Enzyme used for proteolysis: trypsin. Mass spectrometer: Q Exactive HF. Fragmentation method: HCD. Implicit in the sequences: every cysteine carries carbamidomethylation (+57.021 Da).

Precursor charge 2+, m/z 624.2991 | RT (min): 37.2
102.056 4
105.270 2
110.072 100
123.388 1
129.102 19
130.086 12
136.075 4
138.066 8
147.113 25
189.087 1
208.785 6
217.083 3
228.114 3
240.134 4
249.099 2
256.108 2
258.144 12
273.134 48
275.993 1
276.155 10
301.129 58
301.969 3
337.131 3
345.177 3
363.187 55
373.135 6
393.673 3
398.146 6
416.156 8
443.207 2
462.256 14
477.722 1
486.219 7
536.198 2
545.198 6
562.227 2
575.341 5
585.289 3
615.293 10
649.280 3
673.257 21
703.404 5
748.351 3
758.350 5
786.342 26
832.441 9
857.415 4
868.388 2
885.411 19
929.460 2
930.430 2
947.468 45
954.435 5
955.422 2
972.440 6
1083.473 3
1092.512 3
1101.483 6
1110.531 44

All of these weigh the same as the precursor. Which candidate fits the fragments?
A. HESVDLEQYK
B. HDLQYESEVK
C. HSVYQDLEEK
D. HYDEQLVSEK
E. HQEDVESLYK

Choice D (HYDEQLVSEK). b and y ions matched: 3 for A, 6 for B, 6 for C, 20 for D and 3 for E.

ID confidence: 99%
Matched peaks: 102.056 = imm. E | 110.072 = imm. H | 129.102 = y1-H2O | 130.086 = y1-NH3 | 136.075 = imm. Y | 147.113 = y1 | 189.087 = internal-SE-CO | 217.083 = internal-SE | 258.144 = y2-H2O | 273.134 = a2 | 276.155 = y2 | 301.129 = b2 | 337.131 = b5 2+ | 345.177 = y3-H2O | 363.187 = y3 | 373.135 = internal-DEQ | 393.673 = b6 2+ | 398.146 = b3-H2O | 416.156 = b3 | 443.207 = b7 2+ | 462.256 = y4 | 477.722 = b8-H2O 2+ | 486.219 = internal-DEQL | 536.198 = internal-YDEQ | 545.198 = b4 | 575.341 = y5 | 615.293 = precursor-H2O 2+ | 673.257 = b5 | 703.404 = y6 | 758.350 = a6 | 786.342 = b6 | 832.441 = y7 | 857.415 = a7 | 868.388 = b7-NH3 | 885.411 = b7 | 929.460 = y8-H2O | 947.468 = y8 | 954.435 = b8-H2O | 955.422 = b8-NH3 | 972.440 = b8 | 1083.473 = b9-H2O | 1092.512 = y9-H2O | 1101.483 = b9 | 1110.531 = y9